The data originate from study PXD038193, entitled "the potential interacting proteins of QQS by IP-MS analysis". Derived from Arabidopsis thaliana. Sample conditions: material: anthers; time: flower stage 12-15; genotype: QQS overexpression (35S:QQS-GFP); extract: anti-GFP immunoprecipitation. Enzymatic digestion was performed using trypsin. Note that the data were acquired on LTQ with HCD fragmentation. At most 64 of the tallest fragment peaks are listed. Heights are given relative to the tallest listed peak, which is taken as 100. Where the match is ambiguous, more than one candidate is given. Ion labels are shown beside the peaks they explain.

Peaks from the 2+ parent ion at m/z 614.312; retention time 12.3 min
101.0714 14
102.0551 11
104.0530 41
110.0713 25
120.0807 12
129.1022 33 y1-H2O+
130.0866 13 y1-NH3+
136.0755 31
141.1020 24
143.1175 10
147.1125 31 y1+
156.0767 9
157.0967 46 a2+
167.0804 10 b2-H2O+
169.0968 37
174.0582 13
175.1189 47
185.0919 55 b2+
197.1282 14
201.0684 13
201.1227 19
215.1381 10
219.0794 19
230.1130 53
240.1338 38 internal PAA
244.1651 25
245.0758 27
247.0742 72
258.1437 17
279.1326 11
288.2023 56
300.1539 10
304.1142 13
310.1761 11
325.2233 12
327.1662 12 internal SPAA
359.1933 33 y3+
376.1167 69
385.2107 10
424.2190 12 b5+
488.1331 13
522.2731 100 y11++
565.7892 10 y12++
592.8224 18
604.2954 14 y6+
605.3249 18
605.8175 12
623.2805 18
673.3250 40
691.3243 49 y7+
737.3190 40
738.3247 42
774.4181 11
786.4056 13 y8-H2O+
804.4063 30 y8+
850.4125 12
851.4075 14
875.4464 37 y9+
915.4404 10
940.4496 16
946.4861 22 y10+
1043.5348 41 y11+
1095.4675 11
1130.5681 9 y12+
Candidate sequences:
- PSPAAISSGTPDK - high, 99%
Mods: none
Explained intensity: 38%
Backbone bonds with an ion: 9 of 12
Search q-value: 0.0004
Observed mass: 1226.609 Da